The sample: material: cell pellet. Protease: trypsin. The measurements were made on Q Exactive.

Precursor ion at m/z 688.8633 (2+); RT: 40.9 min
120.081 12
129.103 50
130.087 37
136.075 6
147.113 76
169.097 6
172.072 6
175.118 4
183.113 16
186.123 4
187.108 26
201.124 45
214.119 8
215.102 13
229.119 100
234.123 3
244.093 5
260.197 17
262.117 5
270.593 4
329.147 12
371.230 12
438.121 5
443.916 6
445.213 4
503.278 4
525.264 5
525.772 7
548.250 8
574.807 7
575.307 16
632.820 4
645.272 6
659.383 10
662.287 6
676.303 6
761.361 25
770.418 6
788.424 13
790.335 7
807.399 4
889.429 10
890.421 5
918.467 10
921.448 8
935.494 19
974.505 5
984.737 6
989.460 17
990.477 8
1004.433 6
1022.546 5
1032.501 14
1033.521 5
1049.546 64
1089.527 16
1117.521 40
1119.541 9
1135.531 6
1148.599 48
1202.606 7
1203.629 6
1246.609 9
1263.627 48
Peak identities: {"147.113": "y1", "260.197": "y2", "503.278": "y4", "659.383": "y5", "788.424": "y6", "935.494": "y7", "1049.546": "y8", "525.264": "y8^2+", "1148.599": "y9", "574.807": "y9^2+", "1263.627": "y10", "229.119": "b2", "989.460": "b8", "1117.521": "b9", "129.103": "y1-18", "130.087": "y1-17", "371.230": "y3-17", "770.418": "y6-18", "918.467": "y7-17", "1032.501": "y8-17", "1246.609": "y10-17", "201.124": "a2", "1089.527": "a9", "186.123": "internal-VN-28", "187.108": "internal-DV-28", "214.119": "internal-VN", "215.102": "internal-DV", "234.123": "internal-NF-28", "244.093": "internal-DQ", "262.117": "internal-NF", "329.147": "internal-DVN", "120.081": "F immonium"}
Suggested sequence: IDVNFERDQIK, 99%
PTMs: none; Formula: C60H97N17O20; Monoisotopic mass: 1375.7096 Da; Precursor mass error: +1.8 ppm; Residues the ladder does not order: none